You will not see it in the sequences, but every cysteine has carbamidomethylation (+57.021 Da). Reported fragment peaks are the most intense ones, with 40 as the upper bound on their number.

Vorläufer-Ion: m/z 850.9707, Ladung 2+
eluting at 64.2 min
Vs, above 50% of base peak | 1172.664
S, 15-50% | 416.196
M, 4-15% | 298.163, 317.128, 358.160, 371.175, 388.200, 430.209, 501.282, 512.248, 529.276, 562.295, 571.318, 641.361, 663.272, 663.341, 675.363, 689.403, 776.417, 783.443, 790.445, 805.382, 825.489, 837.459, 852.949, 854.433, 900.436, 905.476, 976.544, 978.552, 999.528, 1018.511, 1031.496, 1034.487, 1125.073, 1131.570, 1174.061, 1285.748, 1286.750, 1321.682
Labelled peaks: y10 (976.544), y12 (1172.664), y13 (1285.748), b3 (317.128), b4 (416.196), b5 (529.276), y8-H2O (790.445), b5-NH3 (512.248), a4 (388.200), a5 (501.282), y13 13C (1286.750)
Ranked matches:
#1 ANMVLPVPAFTVLSGGK | 0.90
Mods: none
Theoretical neutral mass: 1699.9331 Da
Mass error: -3.7 ppm
Matched intensity: 54%
Backbone bonds with an ion: 4 of 16

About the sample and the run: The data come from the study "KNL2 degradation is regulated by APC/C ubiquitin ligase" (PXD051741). Derived from Arabidopsis thaliana. Sample details: extract: IgG bead affinity purification, in-gel tryptic digest. Digest: trypsin. The data come from maXis.